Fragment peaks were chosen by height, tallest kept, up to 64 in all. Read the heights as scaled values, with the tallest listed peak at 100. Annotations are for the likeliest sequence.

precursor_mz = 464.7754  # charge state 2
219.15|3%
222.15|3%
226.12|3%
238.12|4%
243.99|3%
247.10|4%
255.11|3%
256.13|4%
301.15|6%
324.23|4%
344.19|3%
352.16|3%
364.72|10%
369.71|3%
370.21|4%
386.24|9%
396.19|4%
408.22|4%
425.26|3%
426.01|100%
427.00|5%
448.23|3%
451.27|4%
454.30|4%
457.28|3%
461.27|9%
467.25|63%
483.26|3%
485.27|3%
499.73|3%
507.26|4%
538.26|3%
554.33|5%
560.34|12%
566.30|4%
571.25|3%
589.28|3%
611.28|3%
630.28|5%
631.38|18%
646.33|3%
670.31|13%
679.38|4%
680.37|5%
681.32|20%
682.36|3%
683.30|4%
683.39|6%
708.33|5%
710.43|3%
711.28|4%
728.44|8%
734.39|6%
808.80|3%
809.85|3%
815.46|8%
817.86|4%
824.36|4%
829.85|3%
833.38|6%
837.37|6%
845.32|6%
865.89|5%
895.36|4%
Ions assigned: 364.72 y(8)++, 386.24 y(4)-H2O, 461.27 y(5), 560.34 y(6), 631.38 y(7), 710.43 y(8)-H2O, 728.44 y(8), 815.46 y(9)
Hits:
- ISPAVGSGIK (firm)
PTMs: none | Molecular formula: C41H73N11O13 | Monoisotopic mass: 927.5389 Da | Mass error: -2.9 ppm | Intensity explained: 16% | Peptide ends: one end was not made by the enzyme | Order taken from the database: G6-K10

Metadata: Sample source (organism): Arabidopsis thaliana. The sample: extract: IgG bead affinity purification, in-gel tryptic digest. Digestion of the proteins employed trypsin. For these measurements the instrument was maXis.